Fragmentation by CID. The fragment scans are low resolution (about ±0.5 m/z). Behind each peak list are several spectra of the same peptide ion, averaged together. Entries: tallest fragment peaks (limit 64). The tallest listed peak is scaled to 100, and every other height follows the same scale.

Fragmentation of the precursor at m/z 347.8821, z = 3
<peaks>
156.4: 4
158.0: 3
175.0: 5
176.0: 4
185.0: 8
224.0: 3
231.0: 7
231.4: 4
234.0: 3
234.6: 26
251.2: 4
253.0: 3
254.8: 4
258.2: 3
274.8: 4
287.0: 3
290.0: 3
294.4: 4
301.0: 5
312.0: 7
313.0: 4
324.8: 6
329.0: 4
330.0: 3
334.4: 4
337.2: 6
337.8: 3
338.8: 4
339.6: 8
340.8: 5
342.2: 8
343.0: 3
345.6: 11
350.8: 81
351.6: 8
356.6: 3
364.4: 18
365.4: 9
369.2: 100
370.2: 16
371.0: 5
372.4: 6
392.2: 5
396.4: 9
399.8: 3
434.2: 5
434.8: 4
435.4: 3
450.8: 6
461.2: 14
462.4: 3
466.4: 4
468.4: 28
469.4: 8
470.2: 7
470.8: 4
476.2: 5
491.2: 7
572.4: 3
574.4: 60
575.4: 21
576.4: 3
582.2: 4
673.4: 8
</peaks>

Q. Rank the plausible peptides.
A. HILPLVGHR - 0.99

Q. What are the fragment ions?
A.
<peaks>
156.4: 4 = n/a
158.0: 3 = n/a
175.0: 5 = n/a
176.0: 4 = n/a
185.0: 8 = n/a
224.0: 3 = n/a
231.0: 7 = n/a
231.4: 4 = n/a
234.0: 3 = n/a
234.6: 26 = y4++
251.2: 4 = b2
253.0: 3 = n/a
254.8: 4 = n/a
258.2: 3 = n/a
274.8: 4 = n/a
287.0: 3 = n/a
290.0: 3 = n/a
294.4: 4 = n/a
301.0: 5 = n/a
312.0: 7 = n/a
313.0: 4 = n/a
324.8: 6 = n/a
329.0: 4 = n/a
330.0: 3 = n/a
334.4: 4 = n/a
337.2: 6 = n/a
337.8: 3 = n/a
338.8: 4 = n/a
339.6: 8 = y6++
340.8: 5 = n/a
342.2: 8 = n/a
343.0: 3 = n/a
345.6: 11 = n/a
350.8: 81 = n/a
351.6: 8 = n/a
356.6: 3 = n/a
364.4: 18 = b3
365.4: 9 = n/a
369.2: 100 = y3
370.2: 16 = y3 13C
371.0: 5 = n/a
372.4: 6 = n/a
392.2: 5 = n/a
396.4: 9 = y7++
399.8: 3 = n/a
434.2: 5 = n/a
434.8: 4 = n/a
435.4: 3 = n/a
450.8: 6 = n/a
461.2: 14 = b4
462.4: 3 = b4 13C
466.4: 4 = n/a
468.4: 28 = y4
469.4: 8 = y4 13C
470.2: 7 = n/a
470.8: 4 = n/a
476.2: 5 = n/a
491.2: 7 = n/a
572.4: 3 = n/a
574.4: 60 = b5
575.4: 21 = b5 13C
576.4: 3 = n/a
582.2: 4 = n/a
673.4: 8 = b6
</peaks>

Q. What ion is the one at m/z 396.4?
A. mz=396.4; ion=y7++; description=the last 7 residues (LPLVGHR), charge 2+

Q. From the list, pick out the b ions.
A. b2, b3, b4, b5 and b6.

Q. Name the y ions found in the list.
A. y3, y4, y6 and y7.

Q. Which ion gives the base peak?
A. That peak, m/z 369.2, is y3: the last 3 residues (GHR), charge 1+.